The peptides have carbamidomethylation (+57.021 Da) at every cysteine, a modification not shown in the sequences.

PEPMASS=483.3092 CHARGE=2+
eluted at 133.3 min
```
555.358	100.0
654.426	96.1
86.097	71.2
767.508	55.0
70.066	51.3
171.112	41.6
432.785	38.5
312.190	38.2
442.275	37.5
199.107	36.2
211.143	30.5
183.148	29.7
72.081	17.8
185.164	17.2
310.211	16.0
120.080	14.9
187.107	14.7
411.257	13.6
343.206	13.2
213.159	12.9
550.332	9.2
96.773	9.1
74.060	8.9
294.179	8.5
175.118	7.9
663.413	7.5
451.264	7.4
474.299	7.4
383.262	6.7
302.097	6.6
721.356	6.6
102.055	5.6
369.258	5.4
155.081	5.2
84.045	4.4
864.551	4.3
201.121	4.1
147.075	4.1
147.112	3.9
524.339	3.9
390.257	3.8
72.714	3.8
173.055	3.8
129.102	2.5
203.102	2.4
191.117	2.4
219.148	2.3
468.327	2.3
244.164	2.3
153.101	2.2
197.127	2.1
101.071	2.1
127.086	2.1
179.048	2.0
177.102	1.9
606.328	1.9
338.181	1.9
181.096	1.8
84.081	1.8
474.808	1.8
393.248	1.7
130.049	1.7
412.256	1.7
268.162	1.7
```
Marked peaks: y2+ at 187.107 | y3+ at 343.206 | y4+ at 442.275 | y5+ at 555.358 | y6+ at 654.426 | y7+ at 767.508 | y8++ at 432.785 | b2+ at 199.107 | b3+ at 312.190 | b4+ at 411.257 | b5+ at 524.339 | b7++ at 390.257 | b2-H2O+ at 181.096 | b3-H2O+ at 294.179 | b4-H2O+ at 393.248 | a1+ at 74.060 | a2+ at 171.112 | a4+ at 383.262 | parent-H2O++ at 474.299 | internal PL-CO at 183.148 | internal LV-CO at 185.164 | internal PL at 211.143 | internal LV at 213.159 | internal PLV at 310.211 | internal LVR at 369.258 | internal VLVR at 468.327 | immonium P at 70.066 | immonium V at 72.081 | immonium L/I at 86.097
Candidate: TPLVLVRPA [0.99]
Chemical formula: C45H80N12O11; Calculated monoisotopic mass: 964.6070 Da; Error: -3.2 ppm; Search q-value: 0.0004; Precursor neutral mass: 964.604 Da

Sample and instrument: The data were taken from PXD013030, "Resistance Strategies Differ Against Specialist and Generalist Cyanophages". Experimental condition: organism: Synechococcus; treatment: cyanophage infection. Proteolysis was carried out with trypsin. Recorded with HCD fragmentation (instrument: Q Exactive).